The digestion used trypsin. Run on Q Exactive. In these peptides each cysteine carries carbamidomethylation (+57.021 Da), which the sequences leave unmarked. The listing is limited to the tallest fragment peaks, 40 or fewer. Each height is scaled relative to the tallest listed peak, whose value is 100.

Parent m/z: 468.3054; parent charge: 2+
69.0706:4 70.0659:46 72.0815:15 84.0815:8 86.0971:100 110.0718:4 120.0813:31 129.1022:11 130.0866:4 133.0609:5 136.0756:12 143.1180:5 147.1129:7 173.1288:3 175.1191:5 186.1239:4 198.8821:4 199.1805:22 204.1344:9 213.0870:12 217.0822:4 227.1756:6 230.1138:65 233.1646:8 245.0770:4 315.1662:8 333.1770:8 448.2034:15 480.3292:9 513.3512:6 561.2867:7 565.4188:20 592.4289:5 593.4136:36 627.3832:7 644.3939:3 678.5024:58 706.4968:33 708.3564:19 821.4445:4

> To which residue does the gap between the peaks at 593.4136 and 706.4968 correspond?
gap=113.0832; residue=leucine or isoleucine (L/I); residue mass=113.0841

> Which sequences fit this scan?
RPLLIIPN
Match confidence: 95%
Close rivals: none found

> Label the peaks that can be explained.
y1+ +N (133.0609) | y2+ +P (230.1138) | b4+ (480.3292) | b5+ +I (593.4136) | b6+ +I (706.4968) | y2-NH3+ (213.0870) | a5+ (565.4188) | a6+ (678.5024) | LL-CO internal (199.1805) | LL internal (227.1756) | Imm-P (70.0659) | Imm-L/I (86.0971)